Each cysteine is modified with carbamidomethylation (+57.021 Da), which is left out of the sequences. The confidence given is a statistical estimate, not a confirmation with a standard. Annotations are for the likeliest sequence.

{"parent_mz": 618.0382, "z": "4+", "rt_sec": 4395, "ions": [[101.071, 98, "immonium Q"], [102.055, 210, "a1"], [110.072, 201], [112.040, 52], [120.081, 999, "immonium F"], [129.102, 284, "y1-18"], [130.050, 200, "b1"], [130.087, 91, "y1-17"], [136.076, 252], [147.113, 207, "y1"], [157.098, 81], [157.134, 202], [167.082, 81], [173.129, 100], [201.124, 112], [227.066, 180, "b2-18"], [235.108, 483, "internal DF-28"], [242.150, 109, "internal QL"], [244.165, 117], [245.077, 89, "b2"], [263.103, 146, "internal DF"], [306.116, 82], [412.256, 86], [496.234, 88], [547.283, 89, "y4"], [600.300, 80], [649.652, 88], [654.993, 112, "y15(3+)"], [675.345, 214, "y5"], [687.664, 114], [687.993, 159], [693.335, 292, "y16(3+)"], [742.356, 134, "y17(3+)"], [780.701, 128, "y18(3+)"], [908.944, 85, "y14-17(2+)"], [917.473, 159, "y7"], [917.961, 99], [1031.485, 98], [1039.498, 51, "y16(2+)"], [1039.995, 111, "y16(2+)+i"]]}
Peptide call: [Acetyl]-SDFDEFERQLNENKQERDK, probable, 90%
Mods: acetylation on the N-terminus | Precursor mass error: +1.3 ppm | Matched intensity: 68% | Protein match: Splicing factor U2AF 65 kDa subunit (U2AF2, P26368) | Protein positions: 2-20 | Taxon: Homo sapiens | Order not shown by the fragments: E5-E12, N13-K14, E16-D18

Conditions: The specimen is from Homo sapiens. The sample: material: T lymphocyte nuclei; extract: TiO2 phosphopeptide enrichment; silac mix: resting vs IL-2 stimulated 5 min. Cleaved with trypsin. Method used for fragmentation: HCD.